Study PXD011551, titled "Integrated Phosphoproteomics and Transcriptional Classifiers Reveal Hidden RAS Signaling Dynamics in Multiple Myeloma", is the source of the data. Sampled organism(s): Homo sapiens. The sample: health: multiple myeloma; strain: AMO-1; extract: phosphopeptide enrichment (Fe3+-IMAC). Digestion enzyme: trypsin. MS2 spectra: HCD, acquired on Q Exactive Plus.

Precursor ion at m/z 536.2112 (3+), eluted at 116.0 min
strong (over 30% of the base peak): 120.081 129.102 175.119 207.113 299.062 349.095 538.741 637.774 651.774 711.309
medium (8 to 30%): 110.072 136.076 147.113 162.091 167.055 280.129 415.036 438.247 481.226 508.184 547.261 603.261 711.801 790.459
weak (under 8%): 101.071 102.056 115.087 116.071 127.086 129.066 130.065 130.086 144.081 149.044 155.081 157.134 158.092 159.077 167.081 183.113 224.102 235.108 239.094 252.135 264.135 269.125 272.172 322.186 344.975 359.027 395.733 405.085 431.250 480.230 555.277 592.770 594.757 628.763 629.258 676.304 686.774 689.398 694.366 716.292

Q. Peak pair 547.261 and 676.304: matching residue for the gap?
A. The two peaks differ by 129.043; this matches glutamate (E), residue mass 129.043.

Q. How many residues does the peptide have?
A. Its length is 12 residues.

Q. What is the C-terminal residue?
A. Arginine (R).

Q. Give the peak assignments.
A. 175.119 (y1), 547.261 (y4), 676.304 (y5), 481.226 (y7++), 538.741 (y8++), 603.261 (y9++), 235.108 (b2), 158.092 (y1-NH3), 637.774 (y10-H3PO4++), 711.309 (y11-H3PO4++), 207.113 (a2), 102.056 (imm(E)), 120.081 (imm(F))

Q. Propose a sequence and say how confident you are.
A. SFS(ph)EDREEGWER, 0.99

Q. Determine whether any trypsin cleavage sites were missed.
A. Missed cleavages: 1; C-terminal to R6.

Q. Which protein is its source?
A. Microtubule-associated serine/threonine-protein kinase 3 (MAST3, O60307), residues 726 to 737.

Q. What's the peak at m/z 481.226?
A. The signal at m/z 481.226 is annotated y7++: the last 7 residues (REEGWER), charge 2+.